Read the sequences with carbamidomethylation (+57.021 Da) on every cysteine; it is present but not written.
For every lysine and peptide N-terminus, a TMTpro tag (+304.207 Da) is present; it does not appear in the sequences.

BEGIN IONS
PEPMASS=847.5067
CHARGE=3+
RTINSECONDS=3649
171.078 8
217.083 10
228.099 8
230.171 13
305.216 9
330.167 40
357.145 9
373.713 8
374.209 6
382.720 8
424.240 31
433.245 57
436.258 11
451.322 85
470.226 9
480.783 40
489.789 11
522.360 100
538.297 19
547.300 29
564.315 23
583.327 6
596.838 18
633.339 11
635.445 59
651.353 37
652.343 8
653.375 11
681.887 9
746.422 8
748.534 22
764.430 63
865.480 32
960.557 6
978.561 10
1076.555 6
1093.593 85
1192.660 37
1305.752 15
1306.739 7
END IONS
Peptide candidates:
1. MQSLTLDVLGTSELLLAK 99%
Mods: only the fixed ones; Elemental formula: C101[13C]14H200N22[15N]4O34S; Theoretical neutral mass: 2539.4792 Da; Intensity explained: 68%; Bonds covered: 13 of 17; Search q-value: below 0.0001; Protein match: Arf-GAP with SH3 domain, ANK repeat and PH domain-containing protein 2 (Asap2, Q7SIG6); Position in protein: 476-493; Organism: Mus musculus; Residues the ladder does not order: G10-L14
Peak assignments: internal SE (217.08); tag ion (305.22); internal TLD (330.17); b(1) (436.26); y(1) (451.32); y(2) (522.36); b(2) (564.32); b(3)-H2O (633.34); y(3) (635.45); b(3) (651.35); b(4)-H2O (746.42); y(4) (748.53); b(4) (764.43); b(5) (865.48); b(6)-H2O (960.56); b(6) (978.56); b(7)-NH3 (1076.56); b(7) (1093.59); b(8) (1192.66); b(9) (1305.75)

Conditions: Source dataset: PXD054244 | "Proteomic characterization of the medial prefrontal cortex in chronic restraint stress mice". The sample material stems from Mus musculus. Conditions of this sample: material: medial prefrontal cortex. The proteins underwent trypsin digestion. Data acquired on Orbitrap Fusion Lumos.